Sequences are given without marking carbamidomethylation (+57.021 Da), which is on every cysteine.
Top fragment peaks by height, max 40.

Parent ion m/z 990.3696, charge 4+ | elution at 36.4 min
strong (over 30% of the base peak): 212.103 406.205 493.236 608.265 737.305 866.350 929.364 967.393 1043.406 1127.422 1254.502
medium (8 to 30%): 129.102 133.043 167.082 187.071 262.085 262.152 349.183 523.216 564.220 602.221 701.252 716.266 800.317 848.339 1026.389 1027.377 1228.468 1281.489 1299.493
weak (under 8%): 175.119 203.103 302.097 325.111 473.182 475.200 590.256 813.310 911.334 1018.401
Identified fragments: y1 +R (175.119); y2 +S (262.152); y3 +S (349.183); y4 +G (406.205); y5 +S (493.236); y6 +D (608.265); y7 +E (737.305); y8 +E (866.350); y9 +T (967.393); y10 +C (1127.422); y10²⁺ (564.220); y11 +T (1228.468); y12 +A (1299.493); b6 (701.252); b7 +V (800.317); b8 +E (929.364); b9 +N (1043.406); y6-H2O (590.256); y8-H2O (848.339); y9-H2O²⁺ (475.200); y12-H2O (1281.489); b5-H2O (523.216); b9-NH3 (1026.389); int. EG (187.071); int. NP (212.103); int. TC (262.085); int. EGD (302.097); int. PTCN (473.182); int. PTCNE (602.221); int. PTCNEN (716.266); immonium C(cam) (133.043)
Proposed sequence: (-17.03)-QEGDKCVENPDPTCNENNGGCDADATCTEEDSGSSR, probability 90%
Modified residues: cyclisation to pyroglutamate on the N-terminus | Chemical formula: C148H228N48O72S4 | Theoretical neutral mass: 3957.4538 Da | From protein: Merozoite surface protein 1 (MSP-1, Q25728) | Position in protein: 316-351 | Order not shown by the fragments: Q1-C6, P10-D24

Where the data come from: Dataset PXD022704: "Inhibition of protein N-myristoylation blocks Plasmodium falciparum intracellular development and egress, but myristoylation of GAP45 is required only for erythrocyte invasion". The biological material was derived from Plasmodium falciparum 3D7. Saponin-lysed parasites; YnMyr-labelled proteins clicked to AzTB biotin, neutravidin-enriched, reduced, alkylated, on-bead trypsin digested, StageTip desalted; nanoLC C18 50 cm, Q Exactive DDA HCD, label-free quantification. Sample details: strain: 3D7; material: schizont-stage parasites (saponin-lysed infected erythrocytes); treatment: vehicle (DMSO); time: 11 hours labelling, 34 to 45 hours post-invasion; medium: RPMI 1640 with Albumax II; extract: YnMyr-labelled proteins, neutravidin enriched. The digest was prepared with trypsin. Data were collected on Q Exactive.